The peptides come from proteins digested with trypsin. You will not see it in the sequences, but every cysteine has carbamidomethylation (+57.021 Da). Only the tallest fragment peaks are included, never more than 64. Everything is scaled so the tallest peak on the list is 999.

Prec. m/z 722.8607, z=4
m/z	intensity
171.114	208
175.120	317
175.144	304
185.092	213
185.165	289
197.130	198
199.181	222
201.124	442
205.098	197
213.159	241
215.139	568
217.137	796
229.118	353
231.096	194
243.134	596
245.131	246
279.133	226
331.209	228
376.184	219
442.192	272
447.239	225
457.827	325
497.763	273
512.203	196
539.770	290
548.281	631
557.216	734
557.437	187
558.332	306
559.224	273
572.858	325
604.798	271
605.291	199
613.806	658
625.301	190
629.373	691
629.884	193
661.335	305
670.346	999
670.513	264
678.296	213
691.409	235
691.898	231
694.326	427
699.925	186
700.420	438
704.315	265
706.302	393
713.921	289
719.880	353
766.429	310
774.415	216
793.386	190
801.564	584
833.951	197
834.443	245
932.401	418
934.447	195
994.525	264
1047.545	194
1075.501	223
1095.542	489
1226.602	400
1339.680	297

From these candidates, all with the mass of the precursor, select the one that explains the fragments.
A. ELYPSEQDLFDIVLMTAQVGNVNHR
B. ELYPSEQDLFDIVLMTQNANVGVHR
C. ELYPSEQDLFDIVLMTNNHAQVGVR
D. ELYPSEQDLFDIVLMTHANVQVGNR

Choice C, ELYPSEQDLFDIVLMTNNHAQVGVR.

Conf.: 99%
Annotation: 175.12: y_1, 185.09: int. PS, 185.17: int. IV-CO, 201.12: int. DL-CO, 213.16: int. IV, 215.14: a_2, 217.14: int. LM-CO, 229.12: int. DL, 243.13: b_2, 245.13: int. LM, 331.21: y_3, 376.18: int. DLF, 442.19: int. PSEQ, 447.24: y_12+++, 497.76: y_9++, 539.77: y_10-NH3++, 548.28: y_10++, 557.22: int. PSEQD, 558.33: y_5, 604.80: y_11-H2O++, 605.29: y_11-NH3++, 613.81: y_11++, 629.37: y_6, 661.34: y_12-H2O++, 670.35: y_12++, 719.88: y_13++, 766.43: y_7, 833.95: y_15++, 994.53: y_9, 1075.50: b_9, 1226.60: y_11, 1339.68: y_12